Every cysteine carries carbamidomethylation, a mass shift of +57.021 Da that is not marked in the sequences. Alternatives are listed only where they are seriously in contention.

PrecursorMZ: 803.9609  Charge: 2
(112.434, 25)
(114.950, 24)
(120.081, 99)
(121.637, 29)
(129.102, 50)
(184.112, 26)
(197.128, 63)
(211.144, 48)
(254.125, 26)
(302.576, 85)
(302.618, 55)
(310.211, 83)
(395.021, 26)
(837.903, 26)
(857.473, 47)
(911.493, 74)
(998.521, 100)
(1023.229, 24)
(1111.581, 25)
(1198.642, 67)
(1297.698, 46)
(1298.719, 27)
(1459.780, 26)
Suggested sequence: VPIVSISPIPAAEASR
Confidence: 90%
Also possible: none found
Modifications: none; Calculated mass: 1605.9090 Da; Share of listed intensity explained: 39%; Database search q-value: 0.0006; Source protein: Non-repetitive nucleoporin (ASPBRDRAFT_29283, A0A1L9UL06); Location: 367-382; Observed mass: 1605.907 Da; Order not shown by the fragments: V1-P2, S5-I6, P8-R16
Marked peaks: y(9) = 911.493, y(10) = 998.521, y(12) = 1198.642, y(13) = 1297.698, b(2) = 197.128, b(3) = 310.211

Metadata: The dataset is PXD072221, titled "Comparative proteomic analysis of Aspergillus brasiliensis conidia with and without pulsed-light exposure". The material is from Aspergillus brasiliensis CBS 101740. Conditions of this sample: strain: CBS 101740; material: conidia; treatment: untreated control; dose: 0 J/cm2. Enzyme: trypsin. Mass spectrometer used: Q Exactive HF.